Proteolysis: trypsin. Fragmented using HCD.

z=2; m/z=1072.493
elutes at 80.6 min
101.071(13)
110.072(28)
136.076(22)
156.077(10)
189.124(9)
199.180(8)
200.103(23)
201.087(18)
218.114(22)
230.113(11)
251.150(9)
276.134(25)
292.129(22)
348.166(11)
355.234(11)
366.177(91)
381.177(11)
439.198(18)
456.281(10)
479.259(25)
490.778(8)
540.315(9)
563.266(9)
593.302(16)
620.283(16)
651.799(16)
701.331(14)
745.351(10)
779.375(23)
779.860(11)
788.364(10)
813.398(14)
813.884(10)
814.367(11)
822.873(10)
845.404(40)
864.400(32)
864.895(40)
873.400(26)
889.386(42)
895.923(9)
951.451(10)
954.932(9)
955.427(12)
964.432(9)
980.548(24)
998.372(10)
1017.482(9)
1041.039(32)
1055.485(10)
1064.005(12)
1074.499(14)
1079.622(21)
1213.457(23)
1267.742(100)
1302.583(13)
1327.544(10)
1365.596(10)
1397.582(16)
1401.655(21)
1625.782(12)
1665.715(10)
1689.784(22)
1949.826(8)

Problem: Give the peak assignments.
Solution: 101.071 (imm Q); 110.072 (imm H); 136.076 (imm Y); 200.103 (y2-H2O); 201.087 (y2-NH3); 218.114 (y2); 348.166 (b3-H2O); 366.177 (b3); 381.177 (y3); 479.259 (b4); 593.302 (b5); 651.799 (b12++); 701.331 (b13++); 779.375 (b6); 779.860 (b15-NH3++); 788.364 (b15++); 822.873 (b16-H2O++); 873.400 (b17-H2O++); 954.932 (b18-H2O++); 955.427 (b18-NH3++); 1074.499 (b9); 1302.583 (b12); 1365.596 (y14); 1401.655 (b13); 1665.715 (y16)

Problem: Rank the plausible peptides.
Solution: DIHINWTGHGGNVSSSTYQA [0.99]
Probably co-isolated: LLQTPIDM(ox)SLKPNDAESEK (2+), giving 355.234 (b3); 456.281 (b4); 563.266 (y5); 889.386 (y8); 1017.482 (y9); 1689.784 (y15)